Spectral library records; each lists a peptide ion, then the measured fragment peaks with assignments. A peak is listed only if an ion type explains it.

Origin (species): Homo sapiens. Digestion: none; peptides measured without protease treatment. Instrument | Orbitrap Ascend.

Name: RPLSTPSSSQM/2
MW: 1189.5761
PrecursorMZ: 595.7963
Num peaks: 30
150.058 27 y1
198.087 6 internal-SQ-H2O
216.098 18 internal-SQ
260.107 29 y2-H2O
261.091 31 y2-NH3
278.117 12 y2
348.123 23 y3-NH3
365.147 7 y3
367.246 8 b3
370.210 8 b7²⁺
404.721 16 b8-H2O²⁺
413.726 8 b8²⁺
448.237 18 b9-H2O²⁺
487.214 11 internal-PSSSQ
512.266 16 b10-H2O²⁺
527.329 10 a5
537.314 13 b5-H2O
555.325 90 b5
636.267 20 y6
721.399 16 b7-H2O
739.410 84 b7
798.448 18 a8
808.435 18 b8-H2O
826.442 100 b8
885.480 30 a9
895.466 15 b9-H2O
913.478 82 b9
1013.538 12 a10
1041.535 70 b10
1190.592 44 p
Chance of being right: 99%